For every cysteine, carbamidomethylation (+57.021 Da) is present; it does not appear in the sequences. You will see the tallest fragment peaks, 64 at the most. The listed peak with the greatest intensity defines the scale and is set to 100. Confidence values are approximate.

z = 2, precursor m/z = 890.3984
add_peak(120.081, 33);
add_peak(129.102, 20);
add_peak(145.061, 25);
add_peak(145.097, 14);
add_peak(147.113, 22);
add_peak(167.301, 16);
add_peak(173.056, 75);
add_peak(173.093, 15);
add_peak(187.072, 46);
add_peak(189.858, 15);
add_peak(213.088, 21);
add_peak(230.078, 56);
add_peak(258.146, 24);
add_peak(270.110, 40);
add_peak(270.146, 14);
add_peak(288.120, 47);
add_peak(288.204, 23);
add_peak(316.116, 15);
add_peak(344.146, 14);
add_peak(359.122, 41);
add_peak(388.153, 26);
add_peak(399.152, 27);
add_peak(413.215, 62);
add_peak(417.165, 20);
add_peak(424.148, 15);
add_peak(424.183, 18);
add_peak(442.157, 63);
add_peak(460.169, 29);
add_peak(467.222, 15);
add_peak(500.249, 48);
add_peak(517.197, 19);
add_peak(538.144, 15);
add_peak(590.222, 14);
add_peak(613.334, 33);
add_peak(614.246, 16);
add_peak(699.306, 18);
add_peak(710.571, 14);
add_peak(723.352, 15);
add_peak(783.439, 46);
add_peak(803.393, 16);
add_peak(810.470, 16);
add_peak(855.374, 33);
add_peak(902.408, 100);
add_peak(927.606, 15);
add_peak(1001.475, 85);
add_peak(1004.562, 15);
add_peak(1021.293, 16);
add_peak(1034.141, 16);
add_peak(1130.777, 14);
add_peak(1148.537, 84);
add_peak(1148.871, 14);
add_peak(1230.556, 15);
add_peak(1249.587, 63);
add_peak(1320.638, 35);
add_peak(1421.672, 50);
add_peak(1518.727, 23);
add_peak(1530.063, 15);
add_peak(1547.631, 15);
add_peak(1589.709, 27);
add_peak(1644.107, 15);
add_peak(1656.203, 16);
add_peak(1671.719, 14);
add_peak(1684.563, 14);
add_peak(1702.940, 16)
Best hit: [+43.0058]-EGETATFVCELSHEK
Match probability: 0.99
Mods: carbamylation on the N-terminus
Formula: C74H114N20O29S
Share of listed intensity explained: 61%
Measured neutral mass: 1778.782 Da
Interpreted peaks: immonium F 120.08 | y1-H2O 129.10 | a1 145.06 | TA-CO internal 145.10 | y1 147.11 | b1 173.06 | TA internal 173.09 | GE internal 187.07 | b2 230.08 | y2-H2O 258.15 | GET-H2O internal 270.11 | GET internal 288.12 | b3 359.12 | y3 413.22 | b4-H2O 442.16 | b4 460.17 | y4 500.25 | y5 613.33 | b6-H2O 614.25 | y7 902.41 | y8 1001.48 | y9 1148.54 | y10 1249.59 | y11 1320.64 | y12 1421.67

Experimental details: Source organism: Homo sapiens. Experimental condition: clinical group: histologically normal; time: adult; material: heart; extract: basic reversed-phase peptide fractionation; method: basic reversed-phase fractionation, LTQ Orbitrap Elite; fraction: 11. Protease: trypsin. Method used for fragmentation: HCD.